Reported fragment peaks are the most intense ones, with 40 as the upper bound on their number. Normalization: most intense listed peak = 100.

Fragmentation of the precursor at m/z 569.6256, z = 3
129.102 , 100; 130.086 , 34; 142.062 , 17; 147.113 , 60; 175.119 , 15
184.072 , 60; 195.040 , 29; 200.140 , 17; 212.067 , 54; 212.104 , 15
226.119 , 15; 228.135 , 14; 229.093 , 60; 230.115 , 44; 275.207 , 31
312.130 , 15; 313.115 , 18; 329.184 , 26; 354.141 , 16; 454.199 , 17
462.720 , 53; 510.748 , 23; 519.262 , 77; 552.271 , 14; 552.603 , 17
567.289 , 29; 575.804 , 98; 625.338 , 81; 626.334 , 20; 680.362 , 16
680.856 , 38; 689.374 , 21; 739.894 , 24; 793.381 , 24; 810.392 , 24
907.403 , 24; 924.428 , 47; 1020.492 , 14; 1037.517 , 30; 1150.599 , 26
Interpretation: NNTQVLINC(+47.98)RNNKK (0.85); or anything else (0.15)
Molecular formula: C67H119N25O25S
Monoisotopic mass: 1705.8530 Da
Error: +1.2 ppm
Organism: Homo sapiens
Measured neutral mass: 1705.855 Da
Order not shown by the fragments: C9-N12
Interpreted peaks: 129.102 is y1-H2O, 575.804 is y9++, 625.338 is y10++, 519.262 is y8++, 229.093 is b2, 147.113 is y1, 212.067 is b2-NH3, 462.720 is y7++, 924.428 is y7, 230.115 is int(TQ), 680.856 is y11-NH3++, 130.086 is y1-NH3, 275.207 is y2, 1037.517 is y8, 567.289 is y9-NH3++, 329.184 is int(TQV), 1150.599 is y9, 907.403 is y7-NH3, 739.894 is y12++, 810.392 is y6, 510.748 is y8-NH3++, 689.374 is y11++, 313.115 is b3-NH3, 200.140 is int(QV-CO), 312.130 is b3-H2O, 212.104 is int(TQ-H2O), 1020.492 is y8-NH3, 228.135 is int(QV)

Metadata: Material from Homo sapiens was analysed. Proteolysis: trypsin. Mass spectrometer: Orbitrap Exploris 480. Fragmentation method: HCD.